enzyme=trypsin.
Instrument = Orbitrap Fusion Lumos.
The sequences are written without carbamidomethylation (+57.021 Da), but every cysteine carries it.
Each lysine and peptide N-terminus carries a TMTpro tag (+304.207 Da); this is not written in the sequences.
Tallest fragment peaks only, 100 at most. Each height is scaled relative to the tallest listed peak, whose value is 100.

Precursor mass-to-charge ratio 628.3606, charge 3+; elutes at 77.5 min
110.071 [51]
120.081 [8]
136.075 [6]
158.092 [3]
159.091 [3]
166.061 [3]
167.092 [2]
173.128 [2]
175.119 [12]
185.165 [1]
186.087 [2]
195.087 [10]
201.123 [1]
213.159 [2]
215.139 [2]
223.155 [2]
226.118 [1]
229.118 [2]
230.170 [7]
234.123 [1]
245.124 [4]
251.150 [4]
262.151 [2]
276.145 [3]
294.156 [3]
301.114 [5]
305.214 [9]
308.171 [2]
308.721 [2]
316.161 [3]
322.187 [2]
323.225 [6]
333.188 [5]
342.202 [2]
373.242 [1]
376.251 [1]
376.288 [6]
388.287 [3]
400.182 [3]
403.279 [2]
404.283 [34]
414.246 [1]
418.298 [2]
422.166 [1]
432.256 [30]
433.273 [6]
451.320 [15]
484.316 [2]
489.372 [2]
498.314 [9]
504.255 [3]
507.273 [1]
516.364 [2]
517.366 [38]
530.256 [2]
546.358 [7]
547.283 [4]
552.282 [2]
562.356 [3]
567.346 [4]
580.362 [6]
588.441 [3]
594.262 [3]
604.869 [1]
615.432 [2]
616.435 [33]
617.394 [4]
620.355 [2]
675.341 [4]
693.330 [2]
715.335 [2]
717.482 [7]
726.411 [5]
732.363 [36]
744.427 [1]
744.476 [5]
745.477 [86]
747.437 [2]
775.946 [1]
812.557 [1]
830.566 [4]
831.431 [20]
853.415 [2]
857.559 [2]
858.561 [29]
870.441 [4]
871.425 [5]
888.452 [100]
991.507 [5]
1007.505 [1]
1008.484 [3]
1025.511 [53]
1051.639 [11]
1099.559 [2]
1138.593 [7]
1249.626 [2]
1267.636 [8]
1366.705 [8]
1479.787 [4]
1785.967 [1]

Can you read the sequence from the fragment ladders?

From precursor m/z 628.3606 and charge 3+, the neutral mass comes to 1882.060 Da.

y ladder, read from the C-terminal end, beginning with water plus a proton (19.018):
y1 175.119: +156.101 = R
y2 262.151: +87.032 = S
y3 333.188: +71.037 = A
y4 432.256: +99.068 = V
y5 547.283: +115.027 = D
y6 675.341: +128.058 = Q
y7 732.363: +57.022 = G
y8 831.431: +99.068 = V
y9 888.452: +57.021 = G
y10 1025.511: +137.059 = H
y11 1138.593: +113.082 = L/I
y12 1267.636: +129.043 = E
y13 1366.705: +99.069 = V
y14 1479.787: +113.082 = L/I
What remains between the final y ion and the whole peptide (MH+)? 403.28 = V with the terminal +304.21

From a start of one proton (1.007), the b ions read from the N-terminal end:
b1 404.283: +403.276 = V with the terminal +304.21
b2 517.366: +113.083 = L/I
b3 616.435: +99.069 = V
b4 745.477: +129.042 = E
b5 858.561: +113.084 = L/I

The spectrum matches VIVEIHGVGQDVASR, whose calculated mass is 1882.060 Da. The mass differences alone cannot distinguish L from I.

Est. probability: 99%
Annotation: 175.119 -> y1+, 262.151 -> y2+, 333.188 -> y3+, 432.256 -> y4+, 547.283 -> y5+, 675.341 -> y6+, 732.363 -> y7+, 831.431 -> y8+, 888.452 -> y9+, 1025.511 -> y10+, 1138.593 -> y11+, 1267.636 -> y12+, 1366.705 -> y13+, 1479.787 -> y14+, 404.283 -> b1+, 517.366 -> b2+, 616.435 -> b3+, 745.477 -> b4+, 858.561 -> b5+, 498.314 -> b6++, 604.869 -> b9++, 726.411 -> b11++, 775.946 -> b12++, 158.092 -> y1-NH3+, 245.124 -> y2-NH3+, 316.161 -> y3-NH3+, 414.246 -> y4-H2O+, 530.256 -> y5-NH3+, 715.335 -> y7-NH3+, 870.441 -> y9-H2O+, 871.425 -> y9-NH3+, 1007.505 -> y10-H2O+, 1008.484 -> y10-NH3+, 504.255 -> y10-H2O++, 1249.626 -> y12-H2O+, 376.288 -> a1+, 489.372 -> a2+, 588.441 -> a3+, 717.482 -> a4+, 830.566 -> a5+, 167.092 -> int HG-CO, 185.165 -> int IV-CO, 186.087 -> int GQ, 195.087 -> int HG, 201.123 -> int VE-CO, 213.159 -> int IV, 223.155 -> int IH-CO, 229.118 -> int VE, 251.150 -> int IH, 294.156 -> int HGV, 301.114 -> int GQD, 308.171 -> int IHG, 342.202 -> int IVE, 400.182 -> int VGQD, 110.071 -> H immonium, 305.214 -> cleaved tag